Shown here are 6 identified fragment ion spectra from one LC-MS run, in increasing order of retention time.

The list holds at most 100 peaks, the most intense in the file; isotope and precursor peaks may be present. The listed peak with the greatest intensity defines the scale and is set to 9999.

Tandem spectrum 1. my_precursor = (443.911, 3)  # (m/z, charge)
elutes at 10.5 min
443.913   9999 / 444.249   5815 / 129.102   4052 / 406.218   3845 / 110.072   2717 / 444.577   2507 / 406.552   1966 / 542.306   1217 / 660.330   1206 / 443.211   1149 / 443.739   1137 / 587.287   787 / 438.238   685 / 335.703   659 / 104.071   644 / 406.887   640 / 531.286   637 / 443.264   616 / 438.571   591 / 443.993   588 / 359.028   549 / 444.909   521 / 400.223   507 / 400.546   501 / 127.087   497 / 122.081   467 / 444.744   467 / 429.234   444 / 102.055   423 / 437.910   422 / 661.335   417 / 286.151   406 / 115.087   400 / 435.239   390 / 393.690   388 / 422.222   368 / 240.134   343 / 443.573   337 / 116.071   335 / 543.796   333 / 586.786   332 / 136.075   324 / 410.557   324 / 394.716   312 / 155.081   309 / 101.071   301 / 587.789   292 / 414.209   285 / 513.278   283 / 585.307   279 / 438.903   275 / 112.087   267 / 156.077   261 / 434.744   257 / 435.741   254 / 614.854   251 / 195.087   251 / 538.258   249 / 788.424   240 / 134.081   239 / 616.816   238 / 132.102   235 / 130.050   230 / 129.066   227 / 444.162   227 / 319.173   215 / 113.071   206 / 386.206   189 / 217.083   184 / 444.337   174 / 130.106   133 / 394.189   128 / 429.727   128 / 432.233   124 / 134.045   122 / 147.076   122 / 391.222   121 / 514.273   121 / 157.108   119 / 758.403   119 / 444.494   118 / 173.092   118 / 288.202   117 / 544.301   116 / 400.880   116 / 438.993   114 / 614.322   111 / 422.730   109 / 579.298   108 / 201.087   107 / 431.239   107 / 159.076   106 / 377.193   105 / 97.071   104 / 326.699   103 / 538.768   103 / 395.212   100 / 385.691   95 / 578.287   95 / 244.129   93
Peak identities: 101.071 is Imm-Q, 102.055 is Imm-E, 112.087 is Imm-R-NH3, 132.102 is y1, 286.151 is b2, 288.202 is y2, 326.699 is b5-H2O 2+, 335.703 is b5 2+, 386.206 is y6-NH3 2+, 391.222 is b6-H2O 2+, 394.716 is y6 2+, 400.223 is b6 2+, 414.209 is b3, 437.910 is prec-H2O 3+, 438.238 is prec-NH3 3+, 438.571 is prec-NH3 3+ 13C, 438.903 is prec-NH3 3+ 13C2, 443.913 is prec 3+, 444.249 is prec 3+ 13C, 513.278 is y4-H2O, 531.286 is y4, 542.306 is b4, 660.330 is y5, 661.335 is y5 13C, 788.424 is y6
Top hit: REQKKENERI (firm)
Backbone bonds with an ion: 7 of 9
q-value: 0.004

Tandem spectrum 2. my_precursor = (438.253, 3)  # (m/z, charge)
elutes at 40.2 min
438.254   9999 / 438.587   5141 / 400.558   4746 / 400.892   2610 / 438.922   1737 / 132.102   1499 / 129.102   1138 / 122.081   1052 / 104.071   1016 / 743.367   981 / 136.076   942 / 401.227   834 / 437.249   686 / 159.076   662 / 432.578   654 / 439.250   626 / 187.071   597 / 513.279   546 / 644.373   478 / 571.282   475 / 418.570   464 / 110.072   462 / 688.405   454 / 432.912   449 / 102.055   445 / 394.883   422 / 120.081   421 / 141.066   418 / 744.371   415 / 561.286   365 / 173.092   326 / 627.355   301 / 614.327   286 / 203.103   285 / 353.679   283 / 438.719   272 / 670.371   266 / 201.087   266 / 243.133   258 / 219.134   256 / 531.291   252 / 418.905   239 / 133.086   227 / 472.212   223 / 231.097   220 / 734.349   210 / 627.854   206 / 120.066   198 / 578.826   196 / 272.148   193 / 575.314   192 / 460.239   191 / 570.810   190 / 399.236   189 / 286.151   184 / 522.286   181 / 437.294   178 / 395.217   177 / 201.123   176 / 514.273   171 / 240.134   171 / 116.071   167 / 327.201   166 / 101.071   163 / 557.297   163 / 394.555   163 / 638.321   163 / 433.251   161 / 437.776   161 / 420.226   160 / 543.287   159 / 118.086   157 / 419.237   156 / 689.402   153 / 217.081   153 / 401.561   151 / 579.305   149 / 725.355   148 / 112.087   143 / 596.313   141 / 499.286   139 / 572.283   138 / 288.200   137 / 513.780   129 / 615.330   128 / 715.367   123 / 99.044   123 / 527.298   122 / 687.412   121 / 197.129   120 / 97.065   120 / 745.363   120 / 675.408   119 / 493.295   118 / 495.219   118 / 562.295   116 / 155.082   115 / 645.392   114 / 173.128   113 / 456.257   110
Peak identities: 102.055 is Imm-E, 112.087 is Imm-R-NH3, 132.102 is y1, 286.151 is b2, 288.200 is y2, 399.236 is b3, 432.578 is prec-NH3 3+, 432.912 is prec-NH3 3+ 13C, 438.254 is prec 3+, 438.587 is prec 3+ 13C, 438.922 is prec 3+ 13C2, 513.279 is b4, 531.291 is y4, 578.826 is y9 2+
Top hit: REINIRNERL (good)
Backbone bonds with an ion: 7 of 9
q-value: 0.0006

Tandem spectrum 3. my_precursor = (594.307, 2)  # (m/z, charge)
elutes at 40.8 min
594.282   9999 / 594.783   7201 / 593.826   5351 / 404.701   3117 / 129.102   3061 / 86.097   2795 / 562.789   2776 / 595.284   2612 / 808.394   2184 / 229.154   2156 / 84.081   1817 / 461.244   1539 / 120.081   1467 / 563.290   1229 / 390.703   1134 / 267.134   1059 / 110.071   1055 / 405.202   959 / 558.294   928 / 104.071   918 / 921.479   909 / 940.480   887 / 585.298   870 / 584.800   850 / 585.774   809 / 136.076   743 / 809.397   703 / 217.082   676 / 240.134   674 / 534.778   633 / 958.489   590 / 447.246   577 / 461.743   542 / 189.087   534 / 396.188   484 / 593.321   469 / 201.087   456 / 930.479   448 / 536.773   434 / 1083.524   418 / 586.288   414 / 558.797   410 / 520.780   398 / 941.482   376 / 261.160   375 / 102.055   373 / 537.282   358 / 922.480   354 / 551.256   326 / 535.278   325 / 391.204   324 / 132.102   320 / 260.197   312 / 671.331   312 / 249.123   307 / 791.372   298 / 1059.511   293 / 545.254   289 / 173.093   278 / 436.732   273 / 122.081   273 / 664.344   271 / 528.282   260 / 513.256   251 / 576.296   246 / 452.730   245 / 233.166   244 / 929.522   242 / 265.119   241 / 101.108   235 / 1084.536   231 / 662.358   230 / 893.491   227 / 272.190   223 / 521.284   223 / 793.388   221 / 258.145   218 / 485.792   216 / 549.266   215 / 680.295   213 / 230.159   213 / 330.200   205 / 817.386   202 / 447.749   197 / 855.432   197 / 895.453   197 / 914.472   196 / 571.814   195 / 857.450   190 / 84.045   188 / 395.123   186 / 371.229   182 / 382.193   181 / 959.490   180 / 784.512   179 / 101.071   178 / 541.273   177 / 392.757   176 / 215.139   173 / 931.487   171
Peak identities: 84.045 is Imm-E-H2O, 84.081 is Imm-K-NH3, 86.097 is Imm-L/I, 101.108 is a1, 102.055 is y1-H2O, 110.071 is Imm-H, 120.081 is Imm-F, 240.134 is b2-H2O, 249.123 is y2-H2O, 258.145 is b2, 267.134 is y2, 371.229 is b3, 396.188 is b7-NH3 2+, 404.701 is b7 2+, 405.202 is b7 2+ 13C, 452.730 is b8-NH3 2+, 461.244 is b8 2+, 461.743 is b8 2+ 13C, 534.778 is b9 2+, 535.278 is b9 2+ 13C, 585.298 is prec-H2O 2+, 671.331 is b6, 791.372 is b7-NH3, 808.394 is b7, 809.397 is b7 13C, 817.386 is y7, 921.479 is b8, 922.480 is b8 13C, 1059.511 is y9
Top hit: KEIENGHIFT (firm)
Backbone bonds with an ion: 7 of 9
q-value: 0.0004

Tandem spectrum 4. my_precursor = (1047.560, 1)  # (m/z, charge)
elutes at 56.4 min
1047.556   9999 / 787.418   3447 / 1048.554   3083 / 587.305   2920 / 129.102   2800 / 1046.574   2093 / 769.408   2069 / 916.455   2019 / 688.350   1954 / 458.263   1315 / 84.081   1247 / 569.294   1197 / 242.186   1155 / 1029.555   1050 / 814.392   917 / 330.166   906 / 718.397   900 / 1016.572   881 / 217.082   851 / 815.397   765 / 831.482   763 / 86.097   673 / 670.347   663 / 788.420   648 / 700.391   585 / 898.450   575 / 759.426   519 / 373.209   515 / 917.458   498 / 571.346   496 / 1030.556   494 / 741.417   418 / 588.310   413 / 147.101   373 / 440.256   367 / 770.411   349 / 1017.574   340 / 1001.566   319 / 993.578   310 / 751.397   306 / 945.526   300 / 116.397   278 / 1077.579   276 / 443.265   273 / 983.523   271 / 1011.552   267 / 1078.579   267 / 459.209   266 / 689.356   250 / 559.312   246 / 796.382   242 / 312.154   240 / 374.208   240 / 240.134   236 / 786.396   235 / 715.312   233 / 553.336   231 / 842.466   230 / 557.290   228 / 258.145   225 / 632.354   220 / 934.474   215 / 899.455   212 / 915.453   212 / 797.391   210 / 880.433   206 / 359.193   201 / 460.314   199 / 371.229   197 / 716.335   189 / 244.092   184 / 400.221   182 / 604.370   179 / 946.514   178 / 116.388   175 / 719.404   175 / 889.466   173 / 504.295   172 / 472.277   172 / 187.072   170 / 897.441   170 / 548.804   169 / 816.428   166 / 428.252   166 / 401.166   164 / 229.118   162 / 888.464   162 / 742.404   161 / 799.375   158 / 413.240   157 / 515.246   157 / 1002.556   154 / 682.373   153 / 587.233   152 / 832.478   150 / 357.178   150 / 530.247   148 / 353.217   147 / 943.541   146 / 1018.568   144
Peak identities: 84.081 is Imm-K-NH3, 86.097 is Imm-L/I, 217.082 is b2, 229.118 is internal VE, 240.134 is internal KE-H2O, 242.186 is internal LK, 258.145 is internal KE, 330.166 is b3, 353.217 is internal ELK-H2O, 359.193 is internal KET, 371.229 is internal ELK, 458.263 is b4, 459.209 is internal ETVE, 472.277 is internal LKET, 559.312 is a5, 569.294 is b5-H2O, 587.305 is b5, 588.310 is b5 13C, 670.347 is b6-H2O, 688.350 is b6, 689.356 is b6 13C, 700.391 is y6-H2O, 718.397 is y6, 719.404 is y6 13C, 759.426 is a7, 769.408 is b7-H2O, 770.411 is b7-H2O 13C, 787.418 is b7, 788.420 is b7 13C, 831.482 is y7, 888.464 is a8, 889.466 is a8 13C, 898.450 is b8-H2O, 899.455 is b8-H2O 13C, 916.455 is b8, 917.458 is b8 13C, 1029.555 is prec-H2O, 1030.556 is prec-H2O 13C, 1047.556 is prec, 1048.554 is prec 13C
Top hit: SELKETVEL (firm)
Backbone bonds with an ion: 7 of 8
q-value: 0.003

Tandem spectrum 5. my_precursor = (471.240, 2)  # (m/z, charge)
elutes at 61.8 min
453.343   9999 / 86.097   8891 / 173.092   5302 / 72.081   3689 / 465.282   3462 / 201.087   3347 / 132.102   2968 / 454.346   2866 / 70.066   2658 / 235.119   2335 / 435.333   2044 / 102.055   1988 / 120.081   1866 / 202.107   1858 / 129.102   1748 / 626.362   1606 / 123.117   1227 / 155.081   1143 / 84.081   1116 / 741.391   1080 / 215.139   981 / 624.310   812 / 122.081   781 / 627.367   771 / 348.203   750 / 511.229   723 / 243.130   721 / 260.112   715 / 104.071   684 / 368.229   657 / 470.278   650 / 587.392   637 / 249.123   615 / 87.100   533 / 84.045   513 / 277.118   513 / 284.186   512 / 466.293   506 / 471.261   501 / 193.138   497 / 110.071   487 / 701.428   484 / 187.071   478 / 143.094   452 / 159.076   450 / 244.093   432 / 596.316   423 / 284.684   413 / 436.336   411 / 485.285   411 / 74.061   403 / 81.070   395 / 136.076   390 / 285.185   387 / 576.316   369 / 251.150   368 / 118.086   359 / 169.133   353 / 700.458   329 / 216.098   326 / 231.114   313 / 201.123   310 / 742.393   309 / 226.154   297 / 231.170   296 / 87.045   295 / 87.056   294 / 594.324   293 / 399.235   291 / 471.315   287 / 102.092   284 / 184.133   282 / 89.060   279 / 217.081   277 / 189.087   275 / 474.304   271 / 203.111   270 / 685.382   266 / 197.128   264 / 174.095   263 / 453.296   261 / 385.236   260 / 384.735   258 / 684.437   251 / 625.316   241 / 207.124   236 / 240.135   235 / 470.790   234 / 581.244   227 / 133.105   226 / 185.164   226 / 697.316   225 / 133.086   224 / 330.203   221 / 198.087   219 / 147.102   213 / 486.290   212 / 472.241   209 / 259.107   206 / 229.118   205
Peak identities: 70.066 is Imm-P, 72.081 is Imm-V, 84.045 is Imm-E-H2O, 86.097 is Imm-L/I, 87.100 is Imm-L/I 13C, 102.055 is Imm-E, 110.071 is Imm-H, 118.086 is y1, 120.081 is Imm-F, 173.092 is a2, 174.095 is a2 13C, 201.087 is b2, 231.170 is y2, 348.203 is internal PHI, 368.229 is y3, 465.282 is y4, 511.229 is internal FEPH, 576.316 is y5-H2O, 594.324 is y5, 741.391 is y6, 742.393 is y6 13C
Top hit: AEFEPHIV (firm)
Backbone bonds with an ion: 6 of 7
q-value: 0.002

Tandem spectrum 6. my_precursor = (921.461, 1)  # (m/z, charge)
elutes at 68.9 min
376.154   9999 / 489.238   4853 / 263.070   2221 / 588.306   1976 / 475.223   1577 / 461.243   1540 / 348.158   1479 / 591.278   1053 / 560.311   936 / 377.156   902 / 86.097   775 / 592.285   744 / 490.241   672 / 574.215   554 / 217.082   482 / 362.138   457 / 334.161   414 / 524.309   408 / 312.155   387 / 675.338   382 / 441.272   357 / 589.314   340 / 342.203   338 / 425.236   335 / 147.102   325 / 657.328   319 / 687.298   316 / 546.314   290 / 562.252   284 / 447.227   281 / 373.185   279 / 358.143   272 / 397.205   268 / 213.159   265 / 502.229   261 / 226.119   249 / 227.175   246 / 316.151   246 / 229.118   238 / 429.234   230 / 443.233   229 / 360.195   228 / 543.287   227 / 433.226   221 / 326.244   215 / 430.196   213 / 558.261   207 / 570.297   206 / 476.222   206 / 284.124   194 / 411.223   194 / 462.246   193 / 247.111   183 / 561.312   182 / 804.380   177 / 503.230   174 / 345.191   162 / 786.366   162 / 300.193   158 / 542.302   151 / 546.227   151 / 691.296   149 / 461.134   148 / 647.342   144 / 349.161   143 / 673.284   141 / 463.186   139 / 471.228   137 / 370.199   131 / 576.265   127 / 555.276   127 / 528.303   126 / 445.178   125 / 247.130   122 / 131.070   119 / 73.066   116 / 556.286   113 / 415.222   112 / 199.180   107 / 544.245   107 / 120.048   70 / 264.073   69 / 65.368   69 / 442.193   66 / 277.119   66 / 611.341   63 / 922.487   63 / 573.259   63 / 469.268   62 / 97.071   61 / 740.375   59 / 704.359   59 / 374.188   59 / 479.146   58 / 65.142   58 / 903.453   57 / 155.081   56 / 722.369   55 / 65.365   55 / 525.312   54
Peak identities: 86.097 is Imm-L/I, 120.048 is a1, 199.180 is internal II-CO, 213.159 is internal IV, 217.082 is internal SE, 227.175 is internal II, 229.118 is y2-H2O, 247.130 is y2, 263.070 is b2, 264.073 is b2 13C, 300.193 is internal IVS, 312.155 is b3-CH4SO, 316.151 is y3-H2O, 326.244 is internal IIV, 334.161 is y3, 342.203 is internal DII, 348.158 is a3, 349.161 is a3 13C, 376.154 is b3, 377.156 is b3 13C, 415.222 is y4-H2O, 429.234 is internal IVSE, 433.226 is y4, 441.272 is internal DIIV, 461.243 is a4, 462.246 is a4 13C, 471.228 is b4-H2O, 489.238 is b4, 490.241 is b4 13C, 524.309 is b5-CH4SO, 525.312 is b5-CH4SO 13C, 528.303 is y5-H2O, 546.314 is y5, 560.311 is a5, 561.312 is a5 13C, 570.297 is b5-H2O, 588.306 is b5, 589.314 is b5 13C, 611.341 is b6-CH4SO, 647.342 is a6, 657.328 is b6-H2O, 675.338 is b6, 786.366 is b7-H2O, 804.380 is b7, 903.453 is prec-H2O
Top hit: M[Oxidation]DIIVSEV (firm)
Backbone bonds with an ion: 6 of 7
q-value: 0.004

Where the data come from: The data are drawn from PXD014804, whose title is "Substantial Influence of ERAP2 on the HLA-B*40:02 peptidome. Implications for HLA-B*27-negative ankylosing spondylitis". Organism: Homo sapiens. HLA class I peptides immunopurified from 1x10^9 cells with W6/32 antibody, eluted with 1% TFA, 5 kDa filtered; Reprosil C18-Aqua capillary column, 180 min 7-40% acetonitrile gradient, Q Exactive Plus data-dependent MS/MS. Sample details: strain: HMy2.C1R transfected with HLA-B*40:02; material: B lymphoblastoid cells; extract: HLA class I-bound peptides (W6/32 immunoaffinity, acid elution). The samples were not digested with a protease. Fragmentation technique: HCD.